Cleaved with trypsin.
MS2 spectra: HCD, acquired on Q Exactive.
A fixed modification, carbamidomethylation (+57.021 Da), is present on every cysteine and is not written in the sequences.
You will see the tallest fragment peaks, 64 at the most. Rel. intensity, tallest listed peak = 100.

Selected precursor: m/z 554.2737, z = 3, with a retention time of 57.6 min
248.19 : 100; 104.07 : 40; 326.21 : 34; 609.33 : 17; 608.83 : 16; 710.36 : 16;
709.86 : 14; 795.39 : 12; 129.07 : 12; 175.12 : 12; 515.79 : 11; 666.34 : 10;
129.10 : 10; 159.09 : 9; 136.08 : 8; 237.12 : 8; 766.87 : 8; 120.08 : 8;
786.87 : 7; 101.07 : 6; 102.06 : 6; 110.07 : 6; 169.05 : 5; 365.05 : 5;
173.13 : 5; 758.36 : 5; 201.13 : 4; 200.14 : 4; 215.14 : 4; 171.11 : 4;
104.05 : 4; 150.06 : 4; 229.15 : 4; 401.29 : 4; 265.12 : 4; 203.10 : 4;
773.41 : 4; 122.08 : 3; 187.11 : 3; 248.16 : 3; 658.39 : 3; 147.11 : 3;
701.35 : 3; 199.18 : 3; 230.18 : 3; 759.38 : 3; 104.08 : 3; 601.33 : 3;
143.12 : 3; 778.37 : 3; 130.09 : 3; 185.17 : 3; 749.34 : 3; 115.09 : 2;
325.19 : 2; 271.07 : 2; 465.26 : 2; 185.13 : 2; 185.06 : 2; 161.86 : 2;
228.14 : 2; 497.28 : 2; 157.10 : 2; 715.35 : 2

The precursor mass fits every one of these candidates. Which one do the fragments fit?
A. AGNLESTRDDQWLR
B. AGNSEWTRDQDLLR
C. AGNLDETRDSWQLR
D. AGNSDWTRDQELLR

Candidate D.

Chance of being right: 99%
Peak assignments: 175.12: y1, 401.29: y3, 658.39: y5, 773.41: y6, 465.26: y7^2, 515.79: y8^2, 608.83: y9^2, 666.34: y10^2, 709.86: y11^2, 766.87: y12^2, 795.39: y13^2, 129.07: b2, 701.35: y11-NH3^2, 758.36: y12-NH3^2, 786.87: y13-NH3^2, 101.07: a2, 102.06: imm(E), 159.09: imm(W), 609.33: y9^2 iso1, 710.36: y11^2 iso1